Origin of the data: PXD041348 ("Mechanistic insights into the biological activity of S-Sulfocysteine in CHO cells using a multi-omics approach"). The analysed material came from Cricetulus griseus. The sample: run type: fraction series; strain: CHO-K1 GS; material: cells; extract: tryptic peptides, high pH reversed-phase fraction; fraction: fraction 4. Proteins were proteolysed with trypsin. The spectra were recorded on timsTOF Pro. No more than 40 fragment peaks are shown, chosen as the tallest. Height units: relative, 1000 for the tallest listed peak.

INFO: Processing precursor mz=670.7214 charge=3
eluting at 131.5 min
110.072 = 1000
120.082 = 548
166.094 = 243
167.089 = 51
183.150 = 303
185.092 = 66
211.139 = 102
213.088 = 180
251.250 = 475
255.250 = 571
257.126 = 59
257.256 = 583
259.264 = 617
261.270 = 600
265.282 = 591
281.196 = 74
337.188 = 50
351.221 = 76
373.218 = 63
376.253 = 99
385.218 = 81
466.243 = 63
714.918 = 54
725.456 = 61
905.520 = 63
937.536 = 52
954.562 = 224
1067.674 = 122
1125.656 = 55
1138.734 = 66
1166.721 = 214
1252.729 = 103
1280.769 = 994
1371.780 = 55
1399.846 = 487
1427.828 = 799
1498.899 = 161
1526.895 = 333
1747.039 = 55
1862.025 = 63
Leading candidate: [TMTpro]-APIRPDIVNFVHTNL [very likely, 95%]
Mods: a TMTpro tag on the N-terminus | Chemical formula: C86[13C]7H149N23[15N]2O24 | Monoisotopic mass: 2009.1383 Da | Precursor mass error: +2.0 ppm | Intensity explained: 52% | Bond coverage: 7 of 14 | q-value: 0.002 | Neutral mass: 2009.142 Da | Peptide ends: one end was not made by the enzyme | Residues whose order the peaks leave open: P2-D6, H12-L15
Peaks accounted for: 376.253 [b1], 954.562 [b6], 1067.674 [b7], 1166.721 [b8], 1280.769 [b9], 1427.828 [b10], 1526.895 [b11], 466.243 [y4-H2O], 725.456 [b4-NH3], 937.536 [b6-NH3], 1862.025 [b14-NH3], 1399.846 [a10], 1498.899 [a11], 185.092 [PD-CO internal], 213.088 [PD internal], 110.072 [imm(H)], 120.082 [imm(F)]